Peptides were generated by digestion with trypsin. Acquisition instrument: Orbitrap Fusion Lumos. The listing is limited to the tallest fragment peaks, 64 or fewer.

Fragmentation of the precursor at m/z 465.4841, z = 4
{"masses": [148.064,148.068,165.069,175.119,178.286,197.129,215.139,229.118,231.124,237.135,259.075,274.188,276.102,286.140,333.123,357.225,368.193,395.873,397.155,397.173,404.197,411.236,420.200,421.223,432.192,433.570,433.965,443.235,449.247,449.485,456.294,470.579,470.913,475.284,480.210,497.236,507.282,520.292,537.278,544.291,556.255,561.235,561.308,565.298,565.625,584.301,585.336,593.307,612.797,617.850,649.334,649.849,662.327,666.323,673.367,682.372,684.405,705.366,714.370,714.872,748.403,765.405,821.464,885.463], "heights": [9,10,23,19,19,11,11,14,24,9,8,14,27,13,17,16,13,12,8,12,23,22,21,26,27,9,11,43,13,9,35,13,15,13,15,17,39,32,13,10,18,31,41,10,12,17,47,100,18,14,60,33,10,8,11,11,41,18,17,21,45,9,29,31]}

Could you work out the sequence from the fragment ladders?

The uncharged mass of the precursor at m/z 465.4841 (4+) is 1857.907 Da.

y ions, from the C-terminus, starting at water plus a proton (19.018):
y1 175.119: +156.101 = R
y2 274.188: +99.069 = V
y3 421.223: +147.035 = M(+15.99)
y4 520.292: +99.069 = V
y5 649.334: +129.042 = E
y6 748.403: +99.069 = V
y7 885.463: +137.060 = H
Delta mass, final y ion to intact peptide (MH+): 973.45 = an unread stretch

b series, N-terminal residue first, counted from a proton (1.007):
b2 276.102: +275.095 = a gap that could be M(+15.99) + Q
b3 333.123: +57.021 = G
b4 432.192: +99.069 = V
b5 561.235: +129.043 = E

Across the two ladders, b 561.235 to the complement of y 885.463: 413.22 = an unread stretch

That gives [275.095 Da]GVE[413.22 Da]HVEVM[Oxidation]VR; these steps do not settle the rest.

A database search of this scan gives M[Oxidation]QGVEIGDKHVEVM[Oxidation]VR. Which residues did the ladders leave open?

The gap of 275.095 is M[Oxidation]Q, calculated 275.094.
The gap of 413.22 is IGDK, calculated 413.227.
Whole peptide: calculated 1857.908 Da, measured 1857.907.

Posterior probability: 99%
Annotation: 175.119 -> y1; 274.188 -> y2; 421.223 -> y3; 520.292 -> y4; 649.334 -> y5; 748.403 -> y6; 885.463 -> y7; 443.235 -> y7^2+; 507.282 -> y8^2+; 593.307 -> y10^2+; 395.873 -> y10^3+; 649.849 -> y11^2+; 433.570 -> y11^3+; 714.370 -> y12^2+; 276.102 -> b2; 333.123 -> b3; 432.192 -> b4; 561.235 -> b5; 404.197 -> b11^3+; 357.225 -> y3-CH4SO; 456.294 -> y4-CH4SO; 585.336 -> y5-CH4SO; 684.405 -> y6-CH4SO; 821.464 -> y7-CH4SO; 411.236 -> y7-CH4SO^2+; 475.284 -> y8-CH4SO^2+; 561.308 -> y10-CH4SO^2+; 584.301 -> y10-H2O^2+; 617.850 -> y11-CH4SO^2+; 682.372 -> y12-CH4SO^2+; 705.366 -> y12-H2O^2+; 259.075 -> b2-NH3; 368.193 -> b4-CH4SO; 497.236 -> b5-CH4SO; 449.485 -> precursor-CH4SO^4+; 229.118 -> int(VE); 237.135 -> int(HV); 286.140 -> int(GVE); 714.872 -> y12^2+ isotope